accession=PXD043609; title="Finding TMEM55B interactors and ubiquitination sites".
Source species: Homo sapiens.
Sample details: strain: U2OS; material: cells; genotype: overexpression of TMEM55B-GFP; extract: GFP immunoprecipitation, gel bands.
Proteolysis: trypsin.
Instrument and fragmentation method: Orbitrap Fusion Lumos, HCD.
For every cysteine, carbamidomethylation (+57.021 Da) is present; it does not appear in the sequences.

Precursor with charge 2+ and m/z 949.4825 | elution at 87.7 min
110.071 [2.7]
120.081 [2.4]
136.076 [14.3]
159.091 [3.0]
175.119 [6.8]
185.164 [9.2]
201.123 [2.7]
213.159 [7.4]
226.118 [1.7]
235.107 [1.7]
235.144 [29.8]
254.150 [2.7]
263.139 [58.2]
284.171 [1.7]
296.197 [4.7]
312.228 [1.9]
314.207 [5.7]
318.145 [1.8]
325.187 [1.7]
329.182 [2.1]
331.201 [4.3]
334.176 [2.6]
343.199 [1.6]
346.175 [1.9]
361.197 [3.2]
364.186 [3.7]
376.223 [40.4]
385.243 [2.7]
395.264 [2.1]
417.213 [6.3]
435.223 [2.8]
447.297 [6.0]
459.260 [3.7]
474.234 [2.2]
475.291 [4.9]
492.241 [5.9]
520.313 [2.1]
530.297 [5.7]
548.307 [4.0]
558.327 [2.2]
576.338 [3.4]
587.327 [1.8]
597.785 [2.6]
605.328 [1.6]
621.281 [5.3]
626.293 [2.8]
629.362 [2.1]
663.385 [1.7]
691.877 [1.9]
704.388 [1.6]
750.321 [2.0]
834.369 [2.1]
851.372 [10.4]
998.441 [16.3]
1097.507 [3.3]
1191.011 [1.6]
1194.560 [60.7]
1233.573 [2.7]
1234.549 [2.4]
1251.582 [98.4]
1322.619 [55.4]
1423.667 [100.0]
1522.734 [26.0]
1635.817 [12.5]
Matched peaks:
y1 175.119
y2 361.197
y3 492.241
y4 621.281
y5 750.321
y6 851.372
y7 998.441
y8 1097.507
y9 1194.560
y9++ 597.785
y10 1251.582
y10++ 626.293
y11 1322.619
y12 1423.667
y13 1522.734
y14 1635.817
b2 263.139
b3 376.223
b4 475.291
b5 576.338
y10-H2O 1233.573
y10-NH3 1234.549
b5-H2O 558.327
b6-H2O 629.362
a2 235.144
a4 447.297
internal-VL-CO 185.164
internal-VT 201.123
internal-VL 213.159
internal-AGP 226.118
internal-GPV 254.150
internal-LVT-H2O 296.197
internal-VLV 312.228
internal-LVT 314.207
internal-AGPV 325.187
internal-VTAG 329.182
internal-LVTA 385.243
F immonium 120.081
Y immonium 136.076
W immonium 159.091
Rank 1: YVLVTAGPVFTEEMWR (prob. 99%)
Mods: none | Molecular formula: C89H132N20O24S | Calculated monoisotopic mass: 1896.9444 Da | Mass error: +3.2 ppm | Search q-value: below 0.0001 | Source protein: Brefeldin A-inhibited guanine nucleotide-exchange protein 3 (ARFGEF3, Q5TH69) | Protein positions: 1590-1605 | Organism: Homo sapiens | Order taken from the database: Y1-V2